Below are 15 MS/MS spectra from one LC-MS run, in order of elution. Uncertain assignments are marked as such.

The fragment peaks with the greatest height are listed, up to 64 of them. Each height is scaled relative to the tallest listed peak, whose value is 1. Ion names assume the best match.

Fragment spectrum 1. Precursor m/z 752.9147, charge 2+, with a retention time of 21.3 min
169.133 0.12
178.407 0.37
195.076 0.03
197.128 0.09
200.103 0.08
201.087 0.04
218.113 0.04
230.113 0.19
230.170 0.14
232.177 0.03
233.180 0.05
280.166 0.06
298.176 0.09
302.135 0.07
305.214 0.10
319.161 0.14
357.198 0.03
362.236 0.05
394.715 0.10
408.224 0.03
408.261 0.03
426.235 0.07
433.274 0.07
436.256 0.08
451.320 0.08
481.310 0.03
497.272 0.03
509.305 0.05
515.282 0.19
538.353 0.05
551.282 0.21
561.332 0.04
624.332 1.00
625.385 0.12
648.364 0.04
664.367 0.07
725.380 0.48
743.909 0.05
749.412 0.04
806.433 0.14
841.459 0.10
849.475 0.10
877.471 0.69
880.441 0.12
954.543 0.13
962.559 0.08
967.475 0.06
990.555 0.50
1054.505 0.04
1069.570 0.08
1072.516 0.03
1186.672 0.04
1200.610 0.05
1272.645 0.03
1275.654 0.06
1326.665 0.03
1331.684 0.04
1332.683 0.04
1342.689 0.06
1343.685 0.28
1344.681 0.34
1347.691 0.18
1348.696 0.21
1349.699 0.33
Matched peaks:
  551.28 b(2)
  954.54 y(6)
  625.39 y(3)
  880.44 b(5)
  305.21 tag ion
  841.46 y(5)
  1069.57 y(7)
  451.32 y(1)
  436.26 b(1)
  664.37 b(3)
  967.48 b(6)
  538.35 y(2)
  743.91 p-H2O^2
  1054.51 b(7)
  408.26 a(1)
Proposed peptide: (tmtpro)-MDLSESSK(tmtpro)
Probability correct: 0.80
Observed mass: 1503.815 Da

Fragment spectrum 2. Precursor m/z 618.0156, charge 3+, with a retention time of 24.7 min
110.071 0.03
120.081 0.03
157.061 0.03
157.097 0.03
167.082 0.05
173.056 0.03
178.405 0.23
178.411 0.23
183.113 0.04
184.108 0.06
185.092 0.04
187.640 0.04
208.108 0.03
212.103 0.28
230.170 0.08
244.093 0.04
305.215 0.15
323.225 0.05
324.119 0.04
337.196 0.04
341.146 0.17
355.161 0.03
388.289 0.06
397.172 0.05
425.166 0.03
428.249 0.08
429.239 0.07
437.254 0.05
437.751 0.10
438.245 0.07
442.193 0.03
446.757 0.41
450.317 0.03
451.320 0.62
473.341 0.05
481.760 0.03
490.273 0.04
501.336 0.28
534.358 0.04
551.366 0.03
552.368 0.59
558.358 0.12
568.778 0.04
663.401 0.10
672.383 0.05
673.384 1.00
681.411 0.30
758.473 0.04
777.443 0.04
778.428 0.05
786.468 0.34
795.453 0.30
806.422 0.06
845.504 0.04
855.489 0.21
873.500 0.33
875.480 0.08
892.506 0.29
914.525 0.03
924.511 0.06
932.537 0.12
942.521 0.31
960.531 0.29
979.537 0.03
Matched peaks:
  673.38 b(4)
  451.32 y(1)
  552.37 y(2)
  446.76 y(5)^2
  786.47 b(5)
  873.50 b(6)
  942.52 b(7)-H2O
  795.45 y(4)
  681.41 y(3)
  892.51 y(5)
  960.53 b(7)
  212.10 internal-PN
  501.34 b(2)
  855.49 b(6)-H2O
  341.15 internal-PNE
  305.22 tag ion
  932.54 a(7)
  558.36 b(3)
  663.40 y(3)-H2O
  437.75 y(5)-H2O^2
  875.48 y(5)-NH3
  438.25 y(5)-NH3^2
  184.11 internal-PN-CO
  473.34 a(2)
  167.08 internal-SP-H2O
  778.43 y(4)-NH3
  490.27 y(6)^2
  777.44 y(4)-H2O
  244.09 internal-NE
  185.09 internal-SP
  534.36 y(2)-H2O
  845.50 a(6)
  758.47 a(5)
  173.06 internal-GD
  442.19 internal-PNET
  157.10 internal-VG
  979.54 y(6)
  481.76 y(6)-NH3^2
Proposed peptide: (tmtpro)-PVGDLSSPNETK(tmtpro)
Probability correct: 0.99
PTMs: a TMTpro tag on the N-terminus and a TMTpro tag on K12; Error: +0.8 ppm; Explained intensity: 82%; Protein's organism: Homo sapiens; Observed mass: 1851.025 Da

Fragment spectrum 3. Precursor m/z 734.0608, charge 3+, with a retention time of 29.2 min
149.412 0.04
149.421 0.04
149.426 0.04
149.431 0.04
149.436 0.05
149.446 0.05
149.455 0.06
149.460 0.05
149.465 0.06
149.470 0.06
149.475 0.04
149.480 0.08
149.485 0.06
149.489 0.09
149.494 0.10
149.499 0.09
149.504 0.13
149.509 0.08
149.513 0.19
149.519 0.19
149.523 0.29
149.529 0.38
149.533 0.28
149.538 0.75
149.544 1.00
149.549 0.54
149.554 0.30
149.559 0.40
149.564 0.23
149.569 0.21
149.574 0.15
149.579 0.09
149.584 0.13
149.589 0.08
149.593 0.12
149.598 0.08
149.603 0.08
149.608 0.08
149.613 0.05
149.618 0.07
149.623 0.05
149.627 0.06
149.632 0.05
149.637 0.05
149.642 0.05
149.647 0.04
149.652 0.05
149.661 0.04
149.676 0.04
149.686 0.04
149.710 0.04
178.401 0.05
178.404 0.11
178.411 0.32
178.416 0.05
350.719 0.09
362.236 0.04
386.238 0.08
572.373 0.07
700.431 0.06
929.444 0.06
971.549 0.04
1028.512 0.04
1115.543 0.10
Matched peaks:
  1115.54 y(10)
  572.37 b(3)
  700.43 b(4)
  929.44 y(8)
  362.24 b(1)
  971.55 b(7)
  1028.51 y(9)
Proposed peptide: (tmtpro)-GPLQAEALSVNESHVTSR isolated at M+1
Probability correct: 0.75
Observed mass: 2199.161 Da (M+1 peak)

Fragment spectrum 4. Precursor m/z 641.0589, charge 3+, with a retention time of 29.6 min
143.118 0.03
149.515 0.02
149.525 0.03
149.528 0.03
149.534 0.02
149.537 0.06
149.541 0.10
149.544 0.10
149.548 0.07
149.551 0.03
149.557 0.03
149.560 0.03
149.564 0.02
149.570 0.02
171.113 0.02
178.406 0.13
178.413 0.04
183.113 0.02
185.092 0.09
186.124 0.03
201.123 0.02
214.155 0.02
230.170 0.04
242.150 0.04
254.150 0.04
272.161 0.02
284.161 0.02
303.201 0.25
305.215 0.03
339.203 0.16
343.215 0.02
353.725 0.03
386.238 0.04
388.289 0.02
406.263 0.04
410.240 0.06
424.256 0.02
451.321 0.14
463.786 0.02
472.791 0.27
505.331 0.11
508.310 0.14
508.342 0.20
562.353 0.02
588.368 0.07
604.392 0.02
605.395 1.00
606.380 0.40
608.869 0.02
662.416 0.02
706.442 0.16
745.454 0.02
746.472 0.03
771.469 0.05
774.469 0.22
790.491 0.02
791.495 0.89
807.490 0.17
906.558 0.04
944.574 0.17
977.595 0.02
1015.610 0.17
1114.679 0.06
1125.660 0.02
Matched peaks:
  605.40 y(3)
  606.38 b(3)
  472.79 b(6)^2
  303.20 y(3)^2
  774.47 b(5)
  508.34 y(2)
  944.57 b(6)
  807.49 y(5)
  1015.61 b(7)
  339.20 internal-PAK(ac)
  706.44 y(4)
  508.31 b(7)^2
  451.32 y(1)
  505.33 b(2)
  588.37 b(3)-H2O
  1114.68 b(8)
  410.24 internal-PAK(ac)A
  406.26 b(1)
  254.15 internal-AVT-H2O
  242.15 internal-AK(ac)
  906.56 y(6)
  746.47 a(5)
  353.73 y(4)^2
  143.12 immonium K(ac)
  305.22 tag ion
  171.11 internal-AV
  201.12 internal-VT
  977.60 y(7)
  463.79 b(6)-H2O^2
  214.16 internal-AK(ac)-CO
  183.11 internal-VT-H2O
  272.16 internal-AVT
Proposed peptide: (tmtpro)-TVTPAK(ac)AVTTPGK(tmtpro)
Probability correct: 0.90
PTMs: a TMTpro tag on the N-terminus, acetylation on K6 and a TMTpro tag on K13; Error: +0.4 ppm; Explained intensity: 67%; Protein's organism: Homo sapiens; Observed mass: 1920.155 Da

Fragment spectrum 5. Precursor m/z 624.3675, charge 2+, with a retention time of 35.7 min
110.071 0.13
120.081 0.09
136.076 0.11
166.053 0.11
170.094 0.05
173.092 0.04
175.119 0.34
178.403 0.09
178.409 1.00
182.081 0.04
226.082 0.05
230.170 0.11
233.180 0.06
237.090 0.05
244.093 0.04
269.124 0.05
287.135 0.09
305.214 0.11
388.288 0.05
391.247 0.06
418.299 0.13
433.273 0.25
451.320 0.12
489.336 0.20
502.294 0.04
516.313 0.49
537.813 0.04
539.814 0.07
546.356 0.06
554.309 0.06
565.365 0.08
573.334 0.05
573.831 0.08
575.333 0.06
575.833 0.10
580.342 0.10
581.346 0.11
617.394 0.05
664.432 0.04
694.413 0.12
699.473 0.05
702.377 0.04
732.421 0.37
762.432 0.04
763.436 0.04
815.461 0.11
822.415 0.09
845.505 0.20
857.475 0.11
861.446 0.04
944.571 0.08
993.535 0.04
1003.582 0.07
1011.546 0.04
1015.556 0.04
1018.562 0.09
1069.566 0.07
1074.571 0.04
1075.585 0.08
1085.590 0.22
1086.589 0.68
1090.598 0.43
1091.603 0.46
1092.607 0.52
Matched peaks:
  516.31 y(4)
  732.42 b(4)
  175.12 y(1)
  433.27 b(1)
  845.51 b(5)
  305.21 tag ion
  815.46 y(7)
  287.14 y(2)-NH3
  944.57 b(6)
  546.36 b(2)
  617.39 b(3)
  702.38 y(6)
Proposed peptide: (tmtpro)-QLADLVER
Probability correct: 0.99
PTMs: a TMTpro tag on the N-terminus; Error: -0.1 ppm; Explained intensity: 25%; Protein's organism: Homo sapiens; Observed mass: 1246.720 Da; Cleavage: one end was not made by the enzyme

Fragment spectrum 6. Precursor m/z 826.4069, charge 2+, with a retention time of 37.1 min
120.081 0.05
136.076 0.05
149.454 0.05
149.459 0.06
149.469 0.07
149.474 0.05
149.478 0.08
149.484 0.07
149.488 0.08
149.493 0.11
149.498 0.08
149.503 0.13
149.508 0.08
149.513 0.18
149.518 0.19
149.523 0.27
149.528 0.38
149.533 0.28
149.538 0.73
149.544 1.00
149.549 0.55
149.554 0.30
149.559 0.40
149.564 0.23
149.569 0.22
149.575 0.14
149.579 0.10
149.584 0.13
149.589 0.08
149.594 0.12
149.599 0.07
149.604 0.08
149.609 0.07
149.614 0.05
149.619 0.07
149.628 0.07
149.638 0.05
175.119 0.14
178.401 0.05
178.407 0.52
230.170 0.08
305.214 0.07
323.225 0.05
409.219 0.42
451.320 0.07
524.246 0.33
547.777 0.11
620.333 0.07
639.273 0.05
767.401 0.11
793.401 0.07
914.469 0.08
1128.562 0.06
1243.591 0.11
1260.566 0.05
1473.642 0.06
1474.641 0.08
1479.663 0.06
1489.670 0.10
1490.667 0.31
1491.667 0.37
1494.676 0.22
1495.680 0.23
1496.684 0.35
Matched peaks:
  409.22 y(3)
  524.25 y(4)
  175.12 y(1)
  1243.59 b(8)
  767.40 b(4)
  914.47 b(5)
  305.21 tag ion
  620.33 b(3)
  1128.56 b(7)
  136.08 immonium Y
  639.27 y(5)
  120.08 immonium F
  1260.57 y(10)
Proposed peptide: (tmtpro)-SNNFFVDDYAR
Probability correct: 0.90
PTMs: a TMTpro tag on the N-terminus; Error: +1.8 ppm; Explained intensity: 14%; Protein's organism: Homo sapiens; Observed mass: 1650.799 Da; Cleavage: one end was not made by the enzyme

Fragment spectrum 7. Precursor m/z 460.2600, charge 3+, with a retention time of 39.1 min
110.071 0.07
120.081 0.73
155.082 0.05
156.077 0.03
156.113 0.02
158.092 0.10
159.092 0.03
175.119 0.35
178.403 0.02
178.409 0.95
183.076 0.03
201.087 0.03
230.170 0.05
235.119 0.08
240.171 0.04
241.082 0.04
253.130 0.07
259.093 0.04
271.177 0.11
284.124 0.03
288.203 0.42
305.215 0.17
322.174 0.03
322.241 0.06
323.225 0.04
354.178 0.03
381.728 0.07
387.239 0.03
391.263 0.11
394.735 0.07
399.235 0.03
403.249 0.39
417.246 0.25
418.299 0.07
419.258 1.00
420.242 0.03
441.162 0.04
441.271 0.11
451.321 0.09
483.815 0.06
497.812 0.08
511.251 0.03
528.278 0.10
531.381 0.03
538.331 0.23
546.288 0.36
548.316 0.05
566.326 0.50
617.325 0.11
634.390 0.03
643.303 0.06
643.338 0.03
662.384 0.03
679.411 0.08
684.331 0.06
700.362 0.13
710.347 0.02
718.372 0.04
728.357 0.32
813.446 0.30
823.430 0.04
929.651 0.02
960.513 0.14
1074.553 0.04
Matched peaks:
  419.26 b(1)
  120.08 immonium F
  566.33 b(2)
  288.20 y(2)
  546.29 y(4)
  175.12 y(1)
  813.45 y(7)
  417.25 y(3)
  538.33 a(2)
  305.22 tag ion
  960.51 y(8)
  700.36 y(6)
  617.33 y(5)
  271.18 y(2)-NH3
  391.26 a(1)
  528.28 y(4)-H2O
  158.09 y(1)-NH3
  679.41 b(3)
  155.08 internal-T(-h2o)A
  548.32 b(2)-H2O
  241.08 internal-EE-H2O
  259.09 internal-EE
  399.24 y(3)-H2O
  662.38 b(3)-NH3
  284.12 internal-T(-h2o)AE
  201.09 internal-AE
  183.08 internal-AE-H2O
Proposed peptide: (tmtpro)-NFIT(-h2o)AEELR
Probability correct: 0.90
PTMs: a TMTpro tag on the N-terminus and dehydration on T4; Error: +0.3 ppm; Explained intensity: 62%; Protein's organism: Homo sapiens; Observed mass: 1377.758 Da

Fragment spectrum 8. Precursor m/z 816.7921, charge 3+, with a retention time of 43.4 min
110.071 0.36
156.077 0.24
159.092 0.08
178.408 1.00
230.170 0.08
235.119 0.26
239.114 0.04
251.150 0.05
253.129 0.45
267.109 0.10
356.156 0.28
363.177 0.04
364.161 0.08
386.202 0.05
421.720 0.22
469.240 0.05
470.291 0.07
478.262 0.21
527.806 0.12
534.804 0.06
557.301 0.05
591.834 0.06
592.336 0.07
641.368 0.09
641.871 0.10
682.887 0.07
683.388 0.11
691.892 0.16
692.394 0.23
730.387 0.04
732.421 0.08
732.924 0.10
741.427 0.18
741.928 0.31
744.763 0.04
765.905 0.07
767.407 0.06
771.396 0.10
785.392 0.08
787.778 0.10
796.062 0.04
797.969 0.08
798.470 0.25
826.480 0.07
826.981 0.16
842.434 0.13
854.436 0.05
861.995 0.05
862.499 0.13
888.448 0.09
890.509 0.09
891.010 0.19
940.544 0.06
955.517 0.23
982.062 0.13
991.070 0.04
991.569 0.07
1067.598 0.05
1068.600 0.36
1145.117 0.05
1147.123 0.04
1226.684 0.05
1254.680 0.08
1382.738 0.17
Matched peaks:
  110.07 immonium H
  741.93 b(8)^2 13C
  356.16 y(3)
  692.39 b(7)^2 13C
  741.43 b(8)^2
  691.89 b(7)^2
  982.06 b(14)-NH3^2
  527.81 b(4)^2
  683.39 b(7)-H2O^2 13C
  641.87 b(6)^2 13C
  732.92 b(8)-H2O^2 13C
  641.37 b(6)^2
  890.51 b(12)^2
  732.42 b(8)-H2O^2
  797.97 b(9)^2
  470.29 b(3)^2
  826.48 b(10)^2
  682.89 b(7)-H2O^2
  592.34 b(5)^2 13C
  591.83 b(5)^2
  854.44 y(9)
  862.00 b(11)^2
  469.24 y(4)
Proposed peptide: (tmtpro)-SK(tmtpro)DDQVTVIGAGVTLHEA
Probability correct: 0.99
PTMs: a TMTpro tag on the N-terminus and a TMTpro tag on K2; Error: +1.1 ppm; Explained intensity: 34%; Protein's organism: Homo sapiens; Observed mass: 2447.354 Da; Cleavage: one end was not made by the enzyme

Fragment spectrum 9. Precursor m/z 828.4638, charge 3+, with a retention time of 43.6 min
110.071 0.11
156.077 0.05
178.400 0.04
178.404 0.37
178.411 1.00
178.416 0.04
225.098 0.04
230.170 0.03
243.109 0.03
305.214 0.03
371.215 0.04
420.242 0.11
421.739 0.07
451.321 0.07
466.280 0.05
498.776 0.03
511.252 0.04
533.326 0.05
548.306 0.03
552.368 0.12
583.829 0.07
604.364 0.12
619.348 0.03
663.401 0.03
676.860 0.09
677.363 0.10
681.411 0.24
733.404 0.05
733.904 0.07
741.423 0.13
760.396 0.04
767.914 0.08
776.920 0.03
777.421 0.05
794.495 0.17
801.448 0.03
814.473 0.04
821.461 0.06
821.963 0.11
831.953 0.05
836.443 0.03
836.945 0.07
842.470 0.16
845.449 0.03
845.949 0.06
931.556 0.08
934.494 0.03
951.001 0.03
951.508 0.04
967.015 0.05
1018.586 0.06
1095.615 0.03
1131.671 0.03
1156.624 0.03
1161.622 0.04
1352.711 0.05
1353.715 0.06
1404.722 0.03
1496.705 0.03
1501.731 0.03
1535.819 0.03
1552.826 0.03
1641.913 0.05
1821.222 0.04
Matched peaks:
  681.41 y(3)
  794.50 y(4)
  842.47 b(5)
  741.42 b(4)
  552.37 y(2)
  604.36 b(3)
  420.24 b(1)
  821.96 y(13)^2 13C
  110.07 immonium H
  677.36 b(11)^2 13C
  676.86 b(11)^2
  767.91 b(13)-H2O^2
  931.56 y(5)
  451.32 y(1)
  733.90 b(12)^2 13C
  583.83 b(9)^2
  421.74 b(5)^2
  1018.59 y(6)
  821.46 y(13)^2
  1353.72 b(11) 13C
  777.42 b(13)^2 13C
  1641.91 y(13)
  1352.71 b(11)
  466.28 y(5)^2
  733.40 b(12)^2
  533.33 b(2)
  225.10 internal-SH
  371.22 b(4)^2
  814.47 a(5)
  511.25 internal-PGVAAD
  548.31 b(8)^2
  836.44 b(14)-H2O^2
  305.21 tag ion
  776.92 b(13)^2
  1095.62 b(8)
  498.78 b(7)^2
  845.45 b(14)^2
  1552.83 b(13)
  619.35 b(10)^2
  663.40 y(3)-H2O
  1131.67 y(7)
Proposed peptide: (tmtpro)-DIAHTPGVAADLSHIETK(tmtpro)
Probability correct: 0.99
PTMs: a TMTpro tag on the N-terminus and a TMTpro tag on K18; Error: +0.8 ppm; Explained intensity: 56%; Protein's organism: Homo sapiens; Observed mass: 2482.370 Da; Cleavage: one end was not made by the enzyme

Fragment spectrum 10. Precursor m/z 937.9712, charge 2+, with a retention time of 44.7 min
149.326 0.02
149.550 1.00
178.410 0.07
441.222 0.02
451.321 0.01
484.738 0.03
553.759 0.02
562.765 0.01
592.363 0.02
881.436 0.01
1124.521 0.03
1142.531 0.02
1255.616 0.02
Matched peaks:
  1124.52 b(8)-H2O
  1255.62 b(9)
  1142.53 b(8)
  592.36 b(3)
  881.44 b(5)
Proposed peptide: (tmtpro)-SSIC(cam)ESSSLISSATAA
Probability correct: 0.90
PTMs: a TMTpro tag on the N-terminus and carbamidomethylation on C4; Error: +0.8 ppm; Explained intensity: 8%; Protein's organism: Homo sapiens; Observed mass: 1873.928 Da; Cleavage: one end was not made by the enzyme

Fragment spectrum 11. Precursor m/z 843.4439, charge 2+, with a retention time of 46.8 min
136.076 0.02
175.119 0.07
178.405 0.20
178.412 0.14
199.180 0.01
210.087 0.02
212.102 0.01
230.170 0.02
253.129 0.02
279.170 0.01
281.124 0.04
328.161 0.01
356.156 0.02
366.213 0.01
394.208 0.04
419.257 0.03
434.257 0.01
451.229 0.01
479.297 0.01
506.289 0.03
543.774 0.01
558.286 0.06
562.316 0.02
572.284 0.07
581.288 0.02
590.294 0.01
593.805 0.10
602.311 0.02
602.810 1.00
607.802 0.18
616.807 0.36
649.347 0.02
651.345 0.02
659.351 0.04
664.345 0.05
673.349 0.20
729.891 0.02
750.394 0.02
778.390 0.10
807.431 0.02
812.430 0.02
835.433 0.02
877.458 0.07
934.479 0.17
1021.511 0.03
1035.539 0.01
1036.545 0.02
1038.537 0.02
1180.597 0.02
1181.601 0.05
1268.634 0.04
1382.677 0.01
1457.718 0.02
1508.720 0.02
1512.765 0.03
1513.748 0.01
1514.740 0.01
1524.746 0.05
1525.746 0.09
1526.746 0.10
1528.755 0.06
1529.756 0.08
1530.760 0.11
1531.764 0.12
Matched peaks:
  175.12 y(1)
  506.29 b(2)
  419.26 b(1)
  1180.60 y(10)
  651.35 y(5)
  136.08 immonium Y
  807.43 b(5)
  1035.54 b(7)
Proposed peptide: (tmtpro)-NSPGFVEYVVDR
Probability correct: 0.55
Observed mass: 1684.873 Da

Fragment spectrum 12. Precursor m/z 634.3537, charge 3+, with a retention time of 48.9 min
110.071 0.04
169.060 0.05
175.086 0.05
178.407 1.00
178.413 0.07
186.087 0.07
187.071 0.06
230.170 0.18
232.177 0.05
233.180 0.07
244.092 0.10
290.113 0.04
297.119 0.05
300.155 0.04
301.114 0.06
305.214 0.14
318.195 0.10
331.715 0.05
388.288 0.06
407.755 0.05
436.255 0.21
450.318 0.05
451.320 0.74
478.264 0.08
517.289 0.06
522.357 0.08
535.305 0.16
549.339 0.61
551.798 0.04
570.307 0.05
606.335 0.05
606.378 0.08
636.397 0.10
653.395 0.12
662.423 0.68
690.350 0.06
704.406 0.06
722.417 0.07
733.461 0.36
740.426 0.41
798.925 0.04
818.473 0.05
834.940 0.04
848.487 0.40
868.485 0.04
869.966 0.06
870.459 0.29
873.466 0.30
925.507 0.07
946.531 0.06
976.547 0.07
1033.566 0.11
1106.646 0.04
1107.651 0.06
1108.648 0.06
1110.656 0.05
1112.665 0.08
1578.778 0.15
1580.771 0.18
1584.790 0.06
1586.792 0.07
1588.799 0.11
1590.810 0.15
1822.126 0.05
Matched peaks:
  451.32 y(1)
  662.42 b(3)
  549.34 b(2)
  740.43 y(3)
  848.49 b(5)
  733.46 b(4)
  436.26 b(1)
  305.21 tag ion
  653.40 y(2)
  1033.57 b(7)
  244.09 internal-DQ
  186.09 internal-QG
  925.51 y(5)
  976.55 b(6)
  722.42 y(3)-H2O
  301.11 internal-DQG
  187.07 internal-AD
  868.49 y(4)
  300.16 internal-LAD
  290.11 internal-SW(ox)
Proposed peptide: (tmtpro)-MLLADQGQSW(ox)K(tmtpro)
Probability correct: 0.90
PTMs: a TMTpro tag on the N-terminus, oxidation on W10 and a TMTpro tag on K11; Error: +1.0 ppm; Explained intensity: 49%; Protein's organism: Homo sapiens; Observed mass: 1900.039 Da

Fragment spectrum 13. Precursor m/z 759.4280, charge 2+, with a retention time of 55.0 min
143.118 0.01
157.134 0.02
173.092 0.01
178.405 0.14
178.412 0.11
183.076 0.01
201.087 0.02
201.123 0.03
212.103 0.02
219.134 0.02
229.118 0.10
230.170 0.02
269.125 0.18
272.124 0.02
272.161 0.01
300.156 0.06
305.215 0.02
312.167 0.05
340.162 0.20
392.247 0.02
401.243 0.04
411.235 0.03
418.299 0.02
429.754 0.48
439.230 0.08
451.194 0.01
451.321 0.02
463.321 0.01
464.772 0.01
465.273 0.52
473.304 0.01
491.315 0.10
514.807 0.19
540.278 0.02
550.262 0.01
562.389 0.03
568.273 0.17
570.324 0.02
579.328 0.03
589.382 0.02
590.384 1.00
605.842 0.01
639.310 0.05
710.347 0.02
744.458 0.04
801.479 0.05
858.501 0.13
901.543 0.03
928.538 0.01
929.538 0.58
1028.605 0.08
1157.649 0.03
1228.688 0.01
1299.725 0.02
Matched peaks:
  590.38 b(3)
  929.54 b(8)
  340.16 internal-PGGGA
  269.13 internal-PGGG
  858.50 b(7)
  491.32 b(2)
  229.12 internal-VE
  439.23 internal-PGGGAV
  1028.61 b(9)
  300.16 internal-AVE
  801.48 b(6)
  744.46 b(5)
  562.39 a(3)
  201.12 y(2)-H2O
  1157.65 b(10)
  901.54 a(8)
  392.25 b(1)
  272.12 internal-EAA
  219.13 y(2)
  201.09 internal-EA
  305.22 tag ion
  1299.73 b(12)
  212.10 internal-PGG
  1228.69 b(11)
  272.16 y(3)-H2O
  463.32 a(2)
  183.08 internal-EA-H2O
  173.09 internal-EA-CO
  473.30 b(2)-H2O
Proposed peptide: (tmtpro)-SVVPGGGAVEAALS
Probability correct: 0.99
PTMs: a TMTpro tag on the N-terminus; Error: -0.5 ppm; Explained intensity: 59%; Protein's organism: Homo sapiens; Observed mass: 1516.841 Da; Cleavage: one end was not made by the enzyme

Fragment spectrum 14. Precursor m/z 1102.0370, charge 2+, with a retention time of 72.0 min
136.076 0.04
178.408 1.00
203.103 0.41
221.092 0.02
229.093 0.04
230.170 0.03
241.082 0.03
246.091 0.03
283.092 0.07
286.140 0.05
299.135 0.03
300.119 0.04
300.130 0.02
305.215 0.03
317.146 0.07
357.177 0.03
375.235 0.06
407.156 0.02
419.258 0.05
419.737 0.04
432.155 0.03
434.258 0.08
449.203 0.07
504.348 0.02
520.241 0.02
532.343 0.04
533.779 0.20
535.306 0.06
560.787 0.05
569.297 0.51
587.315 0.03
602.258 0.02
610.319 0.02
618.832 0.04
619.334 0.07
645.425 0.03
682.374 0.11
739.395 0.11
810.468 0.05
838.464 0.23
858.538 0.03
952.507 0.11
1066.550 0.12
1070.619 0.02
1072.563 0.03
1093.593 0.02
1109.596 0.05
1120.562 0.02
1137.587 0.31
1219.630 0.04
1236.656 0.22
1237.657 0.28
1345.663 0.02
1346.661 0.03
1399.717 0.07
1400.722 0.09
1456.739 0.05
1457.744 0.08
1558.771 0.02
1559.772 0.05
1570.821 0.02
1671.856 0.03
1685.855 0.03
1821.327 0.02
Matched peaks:
  203.10 y(2)
  1137.59 b(8)
  1237.66 b(9) 13C
  838.46 b(5)
  1236.66 b(9)
  1066.55 b(7)
  952.51 b(6)
  682.37 b(3)
  739.40 b(4)
  1400.72 b(10) 13C
  434.26 b(1)
  1457.74 b(11) 13C
  317.15 y(3)
  1399.72 b(10)
  449.20 internal-YGID
  535.31 b(2)
  1109.60 a(8)
  1456.74 b(11)
  286.14 internal-GID
  810.47 a(5)
  1219.63 b(9)-NH3
  300.12 y(3)-NH3
  136.08 immonium Y
  299.14 y(3)-H2O
  432.16 internal-DAMN
  357.18 internal-GIDA
  305.22 tag ion
  1120.56 b(8)-NH3
  300.13 internal-NNA
Proposed peptide: (tmtpro)-ETFGVNNAVYGIDAMNPS
Probability correct: 0.99
PTMs: a TMTpro tag on the N-terminus; Error: +0.3 ppm; Explained intensity: 51%; Protein's organism: Homo sapiens; Observed mass: 2202.059 Da; Cleavage: one end was not made by the enzyme

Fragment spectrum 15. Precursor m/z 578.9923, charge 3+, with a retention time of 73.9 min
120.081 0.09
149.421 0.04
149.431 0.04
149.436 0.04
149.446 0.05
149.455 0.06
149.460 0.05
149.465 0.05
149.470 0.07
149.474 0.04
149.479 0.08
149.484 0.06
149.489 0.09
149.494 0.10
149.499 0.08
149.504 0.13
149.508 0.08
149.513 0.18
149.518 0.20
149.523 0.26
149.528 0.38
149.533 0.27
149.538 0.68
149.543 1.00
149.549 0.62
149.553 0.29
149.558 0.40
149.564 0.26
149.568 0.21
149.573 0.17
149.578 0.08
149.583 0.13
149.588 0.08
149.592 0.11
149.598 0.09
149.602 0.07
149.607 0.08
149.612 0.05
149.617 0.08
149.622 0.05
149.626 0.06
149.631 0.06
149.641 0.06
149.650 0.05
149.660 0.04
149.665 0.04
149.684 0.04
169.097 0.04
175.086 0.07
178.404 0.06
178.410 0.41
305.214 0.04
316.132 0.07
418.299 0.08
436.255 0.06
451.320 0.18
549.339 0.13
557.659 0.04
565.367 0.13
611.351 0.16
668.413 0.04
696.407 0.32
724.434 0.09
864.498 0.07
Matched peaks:
  696.41 b(3)
  451.32 y(1)
  611.35 y(2)
  549.34 b(2)
  120.08 immonium F
  724.43 y(3)
  864.50 b(5)
  436.26 b(1)
  305.21 tag ion
  668.41 a(3)
  557.66 p-CH4SO^3
Proposed peptide: (tmtpro)-MLFPAM(ox)LC(cam)K(tmtpro)
Probability correct: 0.90
PTMs: a TMTpro tag on the N-terminus, oxidation on M6, carbamidomethylation on C8 and a TMTpro tag on K9; Error: +1.3 ppm; Explained intensity: 13%; Protein's organism: Homo sapiens; Observed mass: 1733.955 Da; Cleavage: one end was not made by the enzyme

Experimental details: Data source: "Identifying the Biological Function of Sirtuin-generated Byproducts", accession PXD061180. Sample origin: Homo sapiens. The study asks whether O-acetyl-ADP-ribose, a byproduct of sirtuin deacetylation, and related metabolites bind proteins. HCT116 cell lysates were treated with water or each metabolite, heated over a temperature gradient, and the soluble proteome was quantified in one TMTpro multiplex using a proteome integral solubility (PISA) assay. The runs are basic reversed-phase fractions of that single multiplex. Sample details: strain: HCT116; material: cell lysate; extract: soluble fraction after 48-58 °C heat gradient; multiplexed treatments: water control, O-acetyl-ADP-ribose, ADP-ribose, nicotinamide, NAD, AMP (1 mM each). Enzyme used for proteolysis: trypsin. Acquisition details: instrument Orbitrap Fusion Lumos, fragmentation HCD.